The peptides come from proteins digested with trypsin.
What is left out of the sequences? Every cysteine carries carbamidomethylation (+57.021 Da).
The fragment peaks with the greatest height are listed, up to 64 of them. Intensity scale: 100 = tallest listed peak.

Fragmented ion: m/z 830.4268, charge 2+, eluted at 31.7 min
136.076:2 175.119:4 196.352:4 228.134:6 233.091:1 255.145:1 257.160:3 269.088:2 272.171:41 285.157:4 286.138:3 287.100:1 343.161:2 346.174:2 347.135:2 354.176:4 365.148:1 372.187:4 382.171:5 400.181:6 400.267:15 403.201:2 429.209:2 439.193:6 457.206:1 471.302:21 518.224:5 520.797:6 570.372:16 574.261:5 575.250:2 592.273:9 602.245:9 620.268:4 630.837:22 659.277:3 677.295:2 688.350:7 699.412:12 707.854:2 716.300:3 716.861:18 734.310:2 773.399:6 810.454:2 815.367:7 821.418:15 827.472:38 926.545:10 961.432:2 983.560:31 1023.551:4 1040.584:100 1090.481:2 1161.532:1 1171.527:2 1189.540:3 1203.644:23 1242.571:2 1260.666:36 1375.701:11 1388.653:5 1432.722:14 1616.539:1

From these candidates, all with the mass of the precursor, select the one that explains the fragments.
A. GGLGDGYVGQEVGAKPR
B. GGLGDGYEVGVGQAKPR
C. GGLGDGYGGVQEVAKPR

Choice C, GGLGDGYGGVQEVAKPR.

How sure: 99%
Peak labels:
mz,ion
175.119,y1
272.171,y2
400.267,y3
471.302,y4
570.372,y5
699.412,y6
827.472,y7
926.545,y8
983.560,y9
1040.584,y10
520.797,y10^2+
1203.644,y11
1260.666,y12
630.837,y12^2+
1375.701,y13
688.350,y13^2+
1432.722,y14
716.861,y14^2+
773.399,y15^2+
228.134,b3
285.157,b4
400.181,b5
457.206,b6
620.268,b7
677.295,b8
734.310,b9
961.432,b11
1090.481,b12
1189.540,b13
255.145,y2-17
810.454,y7-17
1023.551,y10-17
707.854,y14-18^2+
382.171,b5-18
439.193,b6-18
659.277,b8-18
716.300,b9-18
815.367,b10-18
1171.527,b13-18
1242.571,b14-18
257.160,a4
372.187,a5
429.209,a6
592.273,a7
821.418,prec-18^2+
286.138,int(LGD)
343.161,int(GLGD)
136.076,imm. Y